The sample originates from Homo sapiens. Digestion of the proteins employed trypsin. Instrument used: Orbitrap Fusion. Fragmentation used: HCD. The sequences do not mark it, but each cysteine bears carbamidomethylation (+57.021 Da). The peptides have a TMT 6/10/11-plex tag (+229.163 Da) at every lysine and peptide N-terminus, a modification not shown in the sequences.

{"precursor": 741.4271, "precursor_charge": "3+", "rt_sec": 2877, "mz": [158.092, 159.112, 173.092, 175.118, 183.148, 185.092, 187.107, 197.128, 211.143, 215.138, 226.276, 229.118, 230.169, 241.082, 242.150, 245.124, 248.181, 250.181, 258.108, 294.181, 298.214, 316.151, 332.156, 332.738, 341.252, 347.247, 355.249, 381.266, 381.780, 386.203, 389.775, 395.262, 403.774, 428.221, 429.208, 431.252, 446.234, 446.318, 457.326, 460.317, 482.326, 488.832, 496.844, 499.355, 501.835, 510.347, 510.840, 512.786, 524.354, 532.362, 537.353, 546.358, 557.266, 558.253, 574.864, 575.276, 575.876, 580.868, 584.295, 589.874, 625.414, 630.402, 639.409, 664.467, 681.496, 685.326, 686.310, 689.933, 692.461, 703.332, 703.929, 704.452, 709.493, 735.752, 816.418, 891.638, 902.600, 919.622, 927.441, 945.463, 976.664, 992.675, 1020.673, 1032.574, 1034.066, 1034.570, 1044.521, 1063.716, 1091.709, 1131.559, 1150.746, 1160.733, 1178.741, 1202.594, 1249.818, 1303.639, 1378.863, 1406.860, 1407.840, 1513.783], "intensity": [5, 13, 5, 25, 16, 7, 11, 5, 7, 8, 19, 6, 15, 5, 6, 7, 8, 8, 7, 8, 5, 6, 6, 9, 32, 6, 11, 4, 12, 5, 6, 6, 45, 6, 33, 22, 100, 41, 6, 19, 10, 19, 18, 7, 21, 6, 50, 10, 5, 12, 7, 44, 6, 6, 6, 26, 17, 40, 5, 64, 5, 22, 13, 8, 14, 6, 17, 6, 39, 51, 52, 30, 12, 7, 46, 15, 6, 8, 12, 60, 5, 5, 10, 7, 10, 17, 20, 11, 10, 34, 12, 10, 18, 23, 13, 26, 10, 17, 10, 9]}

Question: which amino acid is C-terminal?
Arginine (R)

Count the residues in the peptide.
Length: 18 residues.

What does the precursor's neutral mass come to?
Take the m/z, subtract 1.00728, multiply what remains by 3, and you get 2221.259 Da.

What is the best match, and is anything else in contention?
LRPIPITASVEIQEPSSR
Certainty: 99%
Other contenders: -

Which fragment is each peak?
y1-NH3+ 158.092; internal-SV-CO 159.112; internal-TA 173.092; y1+ 175.118; internal-PI-CO 183.148; internal-PS 185.092; internal-SV 187.107; internal-IT-H2O 197.128; internal-PI 211.143; internal-IT 215.138; internal-VE 229.118; cleaved tag 230.169; internal-IQ 242.150; y2-NH3+ 245.124; b2++ 250.181; internal-QE 258.108; internal-SVE 316.151; y3-NH3+ 332.156; b4++ 355.249; b5-NH3++ 395.262; b5++ 403.774; y4-H2O+ 428.221; y4-NH3+ 429.208; y4+ 446.234; b6++ 460.317; b2-NH3+ 482.326; b2+ 499.355; b7-H2O++ 501.835; b7++ 510.840; b8-H2O++ 537.353; b8++ 546.358; y5-H2O+ 557.266; y5-NH3+ 558.253; y5+ 575.276; b9-H2O++ 580.868; b9++ 589.874; b10-H2O++ 630.402; b10++ 639.409; a4+ 681.496; y6-H2O+ 685.326; y6-NH3+ 686.310; b4-NH3+ 692.461; y6+ 703.332; b11++ 703.929; b4+ 709.493; precursor-NH3+++ 735.752; y7+ 816.418; b6-NH3+ 902.600; b6+ 919.622; y8-H2O+ 927.441; y8+ 945.463; a7+ 992.675; b7+ 1020.673; y9+ 1044.521; a8+ 1063.716; b8+ 1091.709; y10+ 1131.559; a9+ 1150.746; b9-H2O+ 1160.733; b9+ 1178.741; y11+ 1202.594; y12+ 1303.639; a11+ 1378.863; b11+ 1406.860; y14+ 1513.783

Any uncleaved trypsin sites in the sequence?
Zero missed sites.

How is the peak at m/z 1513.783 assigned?
The signal at m/z 1513.783 is annotated y14+: the last 14 residues (PITASVEIQEPSSR), charge 1+.

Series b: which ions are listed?
b2, b4, b5, b6, b7, b8, b9, b10 and b11.

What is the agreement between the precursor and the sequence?
Calculation gives m/z 741.4284, hence an error of -1.7 ppm.